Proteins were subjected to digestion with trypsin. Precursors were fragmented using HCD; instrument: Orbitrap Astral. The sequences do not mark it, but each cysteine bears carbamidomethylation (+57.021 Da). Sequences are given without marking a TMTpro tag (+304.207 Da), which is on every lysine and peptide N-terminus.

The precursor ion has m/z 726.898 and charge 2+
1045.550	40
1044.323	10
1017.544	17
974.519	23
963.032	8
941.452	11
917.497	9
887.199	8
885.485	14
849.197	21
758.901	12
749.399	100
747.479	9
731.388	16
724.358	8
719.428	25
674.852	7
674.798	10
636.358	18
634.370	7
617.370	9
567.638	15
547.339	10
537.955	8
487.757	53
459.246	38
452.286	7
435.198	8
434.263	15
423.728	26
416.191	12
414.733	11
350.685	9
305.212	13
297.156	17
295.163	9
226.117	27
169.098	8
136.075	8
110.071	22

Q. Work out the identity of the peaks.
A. 295.163 = y2+ +IY, 434.263 = b1+ +E, 547.339 = b2+ +L, 634.370 = b3+ +S, 749.399 = b4+ +D, 917.497 = b6+ +PA, 974.519 = b7+ +G, 1045.550 = b8+ +A, 731.388 = b4-H2O+, 226.117 = int PAG, 297.156 = int PAGA, 136.075 = imm. Y, 305.212 = intact tag

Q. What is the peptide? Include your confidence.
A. ELSDPAGAIIY, high, 99%

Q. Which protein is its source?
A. Phosphoribosylformylglycinamidine synthase (PFAS, O15067), residues 528 to 538.

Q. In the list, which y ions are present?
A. y2.

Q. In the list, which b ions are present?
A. b1, b2, b3, b4, b6, b7 and b8.